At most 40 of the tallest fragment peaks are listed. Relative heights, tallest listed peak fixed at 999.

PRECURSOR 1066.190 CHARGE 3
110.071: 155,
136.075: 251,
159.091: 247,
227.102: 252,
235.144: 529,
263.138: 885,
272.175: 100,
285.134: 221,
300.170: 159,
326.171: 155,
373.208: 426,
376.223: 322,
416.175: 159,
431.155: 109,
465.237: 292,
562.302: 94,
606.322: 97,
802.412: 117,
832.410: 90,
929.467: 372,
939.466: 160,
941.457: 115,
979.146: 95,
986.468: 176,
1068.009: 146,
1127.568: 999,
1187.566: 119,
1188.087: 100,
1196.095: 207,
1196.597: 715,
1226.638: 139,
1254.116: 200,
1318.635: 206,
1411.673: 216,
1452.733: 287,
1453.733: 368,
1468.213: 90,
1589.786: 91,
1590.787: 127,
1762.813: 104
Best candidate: VYLWEDPNSKLFDHPEVPTPPESASVSR (confidence 90%)
PTMs: none | Theoretical neutral mass: 3195.5513 Da | Bond coverage: 12 of 27 | Species: Mus musculus
Fragment matches:
110.071: 155 "immonium H",
136.075: 251 "immonium Y",
159.091: 247 "immonium W",
227.102: 252 "int PE",
235.144: 529 "a2",
263.138: 885 "b2",
272.175: 100 "int LW-CO",
285.134: 221 "?",
300.170: 159 "int LW",
326.171: 155 "int PEV",
373.208: 426 "?",
376.223: 322 "b3",
416.175: 159 "?",
431.155: 109 "int WED",
465.237: 292 "y9^2+",
562.302: 94 "b4",
606.322: 97 "y6",
802.412: 117 "?",
832.410: 90 "y8",
929.467: 372 "y9",
939.466: 160 "?",
941.457: 115 "?",
979.146: 95 "?",
986.468: 176 "?",
1068.009: 146 "?",
1127.568: 999 "y11",
1187.566: 119 "?",
1188.087: 100 "?",
1196.095: 207 "y22^2+",
1196.597: 715 "?",
1226.638: 139 "y12",
1254.116: 200 "?",
1318.635: 206 "?",
1411.673: 216 "?",
1452.733: 287 "y14",
1453.733: 368 "y14 isotope",
1468.213: 90 "b26^2+",
1589.786: 91 "y15",
1590.787: 127 "y15 isotope",
1762.813: 104 "?"

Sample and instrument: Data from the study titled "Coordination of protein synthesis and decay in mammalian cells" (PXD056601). Source organism: Mus musculus. Proteolytic enzyme: trypsin. The measurements used Orbitrap Exploris 480 as the mass spectrometer and HCD for fragmentation.